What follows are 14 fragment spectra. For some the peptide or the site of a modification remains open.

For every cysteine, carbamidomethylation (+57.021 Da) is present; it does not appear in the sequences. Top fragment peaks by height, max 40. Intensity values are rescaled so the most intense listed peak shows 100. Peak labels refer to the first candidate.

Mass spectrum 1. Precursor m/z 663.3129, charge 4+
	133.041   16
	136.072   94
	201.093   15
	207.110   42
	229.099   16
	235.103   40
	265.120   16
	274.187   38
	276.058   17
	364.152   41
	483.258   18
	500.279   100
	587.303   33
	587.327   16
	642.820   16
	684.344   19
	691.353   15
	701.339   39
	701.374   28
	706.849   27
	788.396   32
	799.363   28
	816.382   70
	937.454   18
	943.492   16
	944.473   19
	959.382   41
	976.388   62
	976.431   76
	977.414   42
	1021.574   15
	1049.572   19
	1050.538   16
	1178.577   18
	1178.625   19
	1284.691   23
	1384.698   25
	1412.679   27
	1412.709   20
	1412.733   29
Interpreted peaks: y2 274.187, y4 500.279, y7 816.382, y8 976.431, b2 235.103, b3 364.152, b10++ 642.820, b11 1412.709, b11++ 706.849, b12++ 788.396, y4-NH3 483.258, y6-NH3 684.344, y7-NH3 799.363, y8-NH3 959.382, a2 207.110, a11 1384.698, int(PM) 229.099, imm. C(cam) 133.041
Putative peptide: YAEYFLRPMLQYVCDNSPEVR [0.90]
Modified residues: only the fixed ones
Matched intensity: 53%
Taxon: Homo sapiens
Observed mass: 2649.222 Da

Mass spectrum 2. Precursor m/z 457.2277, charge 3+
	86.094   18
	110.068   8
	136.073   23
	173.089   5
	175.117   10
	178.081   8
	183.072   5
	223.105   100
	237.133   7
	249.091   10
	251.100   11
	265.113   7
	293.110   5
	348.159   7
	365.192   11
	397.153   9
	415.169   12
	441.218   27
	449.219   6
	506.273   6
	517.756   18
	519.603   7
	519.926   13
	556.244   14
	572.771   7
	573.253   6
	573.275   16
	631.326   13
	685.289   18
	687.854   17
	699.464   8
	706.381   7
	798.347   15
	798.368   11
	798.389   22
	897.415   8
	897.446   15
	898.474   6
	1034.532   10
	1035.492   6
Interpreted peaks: y1 175.117, y3 441.218, y8++ 506.273, b6++ 365.192, imm. L/I 86.094
Putative peptide: TQELEKEAHER [0.90]
Modified residues: none
Matched intensity: 14%
Taxon: Homo sapiens
Observed mass: 1368.661 Da

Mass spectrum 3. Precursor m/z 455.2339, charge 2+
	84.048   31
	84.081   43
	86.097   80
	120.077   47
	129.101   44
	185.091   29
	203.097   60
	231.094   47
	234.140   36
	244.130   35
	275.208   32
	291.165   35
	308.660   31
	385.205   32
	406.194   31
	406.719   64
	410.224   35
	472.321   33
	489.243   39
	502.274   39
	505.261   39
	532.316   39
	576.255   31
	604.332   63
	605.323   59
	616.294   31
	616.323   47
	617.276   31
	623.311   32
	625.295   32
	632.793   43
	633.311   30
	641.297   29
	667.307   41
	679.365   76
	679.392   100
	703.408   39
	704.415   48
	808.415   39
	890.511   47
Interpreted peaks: y2 234.140, y3 291.165, y5 532.316, y6 679.365, y7 808.415, b2 231.094, y1-H2O 129.101, a2 203.097, imm. L/I 86.097, imm. F 120.077
Putative peptide: TEFQLGSK [0.99]
Modified residues: none
Matched intensity: 29%
Taxon: Homo sapiens
Observed mass: 908.453 Da

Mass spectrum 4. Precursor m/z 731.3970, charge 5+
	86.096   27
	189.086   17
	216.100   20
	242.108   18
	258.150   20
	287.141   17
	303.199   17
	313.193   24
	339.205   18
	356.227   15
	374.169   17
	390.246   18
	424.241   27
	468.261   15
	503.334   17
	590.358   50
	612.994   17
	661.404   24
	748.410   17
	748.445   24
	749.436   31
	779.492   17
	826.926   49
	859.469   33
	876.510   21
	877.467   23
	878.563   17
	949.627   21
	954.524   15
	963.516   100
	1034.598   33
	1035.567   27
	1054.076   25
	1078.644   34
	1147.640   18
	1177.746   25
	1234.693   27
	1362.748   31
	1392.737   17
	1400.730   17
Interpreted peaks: y3 303.199, y6 590.358, y7 661.404, y8 748.410, y10 963.516, y12 1147.640, y13 1234.693, y14 1362.748, b2 189.086, b4 374.169, b16++ 826.926, y9-NH3 859.469, imm. L/I 86.096
Putative peptide: TSANPLSTLSSHLSQQLAAAAGLAQSLASQSASISGVK [0.60]
Observed mass: 3651.949 Da

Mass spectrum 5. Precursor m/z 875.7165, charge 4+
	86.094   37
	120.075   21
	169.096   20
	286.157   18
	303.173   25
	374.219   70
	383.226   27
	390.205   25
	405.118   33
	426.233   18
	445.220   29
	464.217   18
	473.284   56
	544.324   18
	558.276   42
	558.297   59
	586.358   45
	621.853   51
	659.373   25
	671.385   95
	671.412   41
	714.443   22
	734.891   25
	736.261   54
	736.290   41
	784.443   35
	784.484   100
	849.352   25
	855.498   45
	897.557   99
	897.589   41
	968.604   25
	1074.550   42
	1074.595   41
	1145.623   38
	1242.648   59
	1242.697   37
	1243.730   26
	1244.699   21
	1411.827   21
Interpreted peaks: y2 303.173, y3 374.219, y4 473.284, y5 586.358, y6 714.443, y9 1074.595, y10 1145.623, y11 1242.648, b5 558.297, b6 671.385, b8 897.557, y2-NH3 286.157, int(FEL) 390.205, imm. L/I 86.094
Putative peptide: LPAFELLIPFSCEDLSSLGPAPASLCQLVAQR [0.90]
Modified residues: only the fixed ones
Matched intensity: 44%
Taxon: Homo sapiens
Observed mass: 3498.837 Da

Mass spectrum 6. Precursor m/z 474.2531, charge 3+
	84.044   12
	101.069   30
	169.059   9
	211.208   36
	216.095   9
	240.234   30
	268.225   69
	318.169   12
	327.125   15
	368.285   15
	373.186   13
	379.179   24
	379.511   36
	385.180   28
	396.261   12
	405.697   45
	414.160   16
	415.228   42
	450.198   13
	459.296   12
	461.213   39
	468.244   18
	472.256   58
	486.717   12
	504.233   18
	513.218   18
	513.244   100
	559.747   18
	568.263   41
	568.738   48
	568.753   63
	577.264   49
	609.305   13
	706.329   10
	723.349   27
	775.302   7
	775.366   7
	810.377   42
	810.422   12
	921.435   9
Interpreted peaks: y8++ 468.244, b4 373.186, b8++ 415.228, b9++ 472.256, imm. Q-NH3 84.044
Putative peptide: GFPALSQKNSPFK [0.90]
Modified residues: none
Matched intensity: 13%
Taxon: Homo sapiens
Observed mass: 1419.737 Da

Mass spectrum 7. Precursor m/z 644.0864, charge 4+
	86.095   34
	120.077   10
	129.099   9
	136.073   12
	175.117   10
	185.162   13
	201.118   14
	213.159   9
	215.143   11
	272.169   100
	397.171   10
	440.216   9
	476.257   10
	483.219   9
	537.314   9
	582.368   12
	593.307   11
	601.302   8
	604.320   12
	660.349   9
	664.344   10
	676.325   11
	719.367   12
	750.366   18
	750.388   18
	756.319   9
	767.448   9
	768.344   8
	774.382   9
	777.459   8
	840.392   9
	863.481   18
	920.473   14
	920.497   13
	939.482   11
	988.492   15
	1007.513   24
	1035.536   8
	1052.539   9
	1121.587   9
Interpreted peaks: y1 175.117, y2 272.169, y6 750.388, y8 920.473, y9 1007.513, b2 213.159, b7 582.368, b9 767.448, b14 1052.539, b11-H2O 863.481, b12-H2O 920.497, b14-NH3 1035.536, a2 185.162, imm. L/I 86.095, imm. Y 136.073
Putative peptide: VLAAGGLGQGGGGGQSSVLSGISLYDPR [0.90]
Modified residues: none
Matched intensity: 54%
Taxon: Homo sapiens
Observed mass: 2572.316 Da

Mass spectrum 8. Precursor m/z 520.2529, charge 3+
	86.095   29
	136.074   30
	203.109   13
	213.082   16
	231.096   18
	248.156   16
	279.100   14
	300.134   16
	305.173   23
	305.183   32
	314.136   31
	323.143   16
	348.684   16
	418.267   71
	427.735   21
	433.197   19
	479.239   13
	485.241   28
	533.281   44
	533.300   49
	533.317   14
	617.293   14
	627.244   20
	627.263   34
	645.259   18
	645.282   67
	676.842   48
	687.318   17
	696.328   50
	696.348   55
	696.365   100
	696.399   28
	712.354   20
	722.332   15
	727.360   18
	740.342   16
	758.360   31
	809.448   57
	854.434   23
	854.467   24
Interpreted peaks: y3 305.183, y6 758.360, b5 645.282, b5++ 323.143, b7++ 479.239, b5-H2O 627.263, b5-H2O++ 314.136, imm. L/I 86.095, imm. Y 136.074
Putative peptide: YLACHRRCHTGK [0.80]
Observed mass: 1557.737 Da

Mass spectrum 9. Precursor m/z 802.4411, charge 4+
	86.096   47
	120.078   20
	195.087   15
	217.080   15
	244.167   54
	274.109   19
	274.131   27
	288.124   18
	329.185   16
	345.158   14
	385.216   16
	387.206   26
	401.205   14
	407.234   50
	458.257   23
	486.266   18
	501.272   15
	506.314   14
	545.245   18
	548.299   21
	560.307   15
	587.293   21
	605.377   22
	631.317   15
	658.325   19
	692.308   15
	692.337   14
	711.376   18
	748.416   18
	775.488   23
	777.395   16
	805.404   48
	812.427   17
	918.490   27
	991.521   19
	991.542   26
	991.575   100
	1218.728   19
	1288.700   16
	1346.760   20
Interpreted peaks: y2 244.167, y3 407.234, y5 605.377, y7 775.488, y9 991.542, y12 1346.760, b3 387.206, b4 458.257, b5 587.293, b6 658.325, b7 805.404, b8 918.490, int(SEG) 274.109, int(TAD) 288.124, int(LNT) 329.185, int(LTAD) 401.205, imm. L/I 86.096, imm. F 120.078
Putative peptide: ICLAEAFLTADTILNTLQNISEGLVVYPK [0.90]
Modified residues: only the fixed ones
Matched intensity: 52%
Taxon: Homo sapiens
Observed mass: 3205.735 Da

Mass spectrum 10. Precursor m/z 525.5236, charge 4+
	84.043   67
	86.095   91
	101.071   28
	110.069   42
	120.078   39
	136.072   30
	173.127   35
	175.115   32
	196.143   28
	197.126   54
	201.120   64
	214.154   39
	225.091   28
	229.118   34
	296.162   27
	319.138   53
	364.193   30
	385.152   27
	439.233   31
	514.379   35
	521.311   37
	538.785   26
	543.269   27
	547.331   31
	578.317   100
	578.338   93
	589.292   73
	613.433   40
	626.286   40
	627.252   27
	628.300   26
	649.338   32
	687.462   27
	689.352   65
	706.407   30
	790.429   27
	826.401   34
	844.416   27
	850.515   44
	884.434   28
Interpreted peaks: y4 521.311, y5 578.338, b8 844.416, y6-NH3 689.352, b3-NH3 296.162, b6-H2O 626.286, b6-NH3 627.252, b8-H2O 826.401, b11-H2O++ 589.292, a1 101.071, a2 214.154, int(DI) 229.118, int(GFN) 319.138, int(SHIT) 439.233, imm. L/I 86.095, imm. H 110.069, imm. F 120.078
Putative peptide: QLASEDISHITPTQGFNIK [0.60]
Observed mass: 2098.065 Da

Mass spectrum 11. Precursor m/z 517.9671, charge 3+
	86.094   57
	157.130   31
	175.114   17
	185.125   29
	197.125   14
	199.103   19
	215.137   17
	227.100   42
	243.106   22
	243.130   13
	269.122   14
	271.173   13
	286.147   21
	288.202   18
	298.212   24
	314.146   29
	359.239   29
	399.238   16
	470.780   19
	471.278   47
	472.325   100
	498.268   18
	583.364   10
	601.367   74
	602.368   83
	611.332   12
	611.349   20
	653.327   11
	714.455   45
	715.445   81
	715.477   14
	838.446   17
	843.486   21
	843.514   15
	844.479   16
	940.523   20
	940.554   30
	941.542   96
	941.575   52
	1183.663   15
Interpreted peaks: y2 288.202, y3 359.239, y4 472.325, y5 601.367, y6 714.455, y7 843.486, y8 940.554, y8++ 470.780, b3 298.212, b8 611.349, y2-NH3 271.173, y5-H2O 583.364, a2 157.130, imm. L/I 86.094, y8++ M+1 471.278, y5 M+1 602.368
Putative peptide: ALIAGGGAPEIELALR picked at isotope +1 [0.90]
Modified residues: none
Matched intensity: 50%
Observed mass: 1550.879 Da (M+1 peak)

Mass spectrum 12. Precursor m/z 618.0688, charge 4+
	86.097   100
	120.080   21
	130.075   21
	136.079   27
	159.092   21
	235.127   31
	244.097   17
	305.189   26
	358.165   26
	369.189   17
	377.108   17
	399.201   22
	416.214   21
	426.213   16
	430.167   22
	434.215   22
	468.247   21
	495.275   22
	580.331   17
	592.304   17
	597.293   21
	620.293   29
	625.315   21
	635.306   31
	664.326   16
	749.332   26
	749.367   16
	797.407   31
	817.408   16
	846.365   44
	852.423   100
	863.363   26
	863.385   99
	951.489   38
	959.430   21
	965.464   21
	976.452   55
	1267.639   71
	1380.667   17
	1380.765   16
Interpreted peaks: y5 620.293, y6 749.332, y7 863.385, b4 416.214, b7 797.407, b7++ 399.201, b11 1267.639, y7-NH3 846.365, y8-NH3 959.430, b11-H2O++ 625.315, int(PHFL) 495.275, imm. L/I 86.097, imm. F 120.080, imm. W 159.092
Putative peptide: STQVPHFLLEDLLLNEWEASK [0.90]
Modified residues: none
Matched intensity: 45%
Taxon: Homo sapiens
Observed mass: 2468.246 Da

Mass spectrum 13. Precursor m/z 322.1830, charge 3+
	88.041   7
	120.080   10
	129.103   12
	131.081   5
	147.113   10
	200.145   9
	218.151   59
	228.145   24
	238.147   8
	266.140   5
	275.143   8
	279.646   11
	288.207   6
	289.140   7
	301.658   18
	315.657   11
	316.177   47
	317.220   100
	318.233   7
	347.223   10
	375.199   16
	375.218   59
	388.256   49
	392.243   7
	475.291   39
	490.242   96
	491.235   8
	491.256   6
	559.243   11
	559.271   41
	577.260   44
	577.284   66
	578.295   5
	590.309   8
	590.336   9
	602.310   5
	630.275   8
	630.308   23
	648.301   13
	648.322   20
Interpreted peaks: y1 147.113, y2 218.151, y3 317.220, y4 388.256, y5 475.291, y5++ 238.147, y6 590.309, b2 228.145, b3 375.218, b4 490.242, b5 577.284, b5++ 289.140, b6 648.301, y1-H2O 129.103, b5-H2O 559.271, b6-H2O 630.308, b6-H2O++ 315.657, a3 347.223, parent-H2O+++ 316.177, imm. D 88.041, imm. F 120.080
Putative peptide: RAFDSAVAK [0.90]
Modified residues: none
Matched intensity: 77%
Taxon: Homo sapiens
Observed mass: 963.527 Da

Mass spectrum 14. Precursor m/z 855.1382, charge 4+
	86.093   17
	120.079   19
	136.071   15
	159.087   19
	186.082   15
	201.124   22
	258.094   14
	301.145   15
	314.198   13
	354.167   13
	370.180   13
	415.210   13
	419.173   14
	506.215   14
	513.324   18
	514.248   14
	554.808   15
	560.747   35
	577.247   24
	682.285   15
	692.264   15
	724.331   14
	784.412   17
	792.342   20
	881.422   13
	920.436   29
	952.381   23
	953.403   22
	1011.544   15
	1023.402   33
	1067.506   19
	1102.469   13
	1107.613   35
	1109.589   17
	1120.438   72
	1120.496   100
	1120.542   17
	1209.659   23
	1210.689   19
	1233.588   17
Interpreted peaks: y5 577.247, y7 792.342, y8 952.381, y9 1023.402, y10-H2O 1102.469, b3-H2O 419.173, b6-H2O 692.264, imm. F 120.079
Putative peptide: YSWSGEPLFLTCPTSEVTELPACSQCGGQR [0.60]
Observed mass: 3416.524 Da

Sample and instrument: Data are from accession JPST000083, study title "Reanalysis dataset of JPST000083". Sample: Homo sapiens. Deep proteome profiling of a human induced pluripotent stem cell line by single-shot LC-MS/MS on a two-meter monolithic silica C18 capillary column without prefractionation. there are no experimental groups. The proteins had been digested by trypsin. Analysis was carried out on TripleTOF 5600.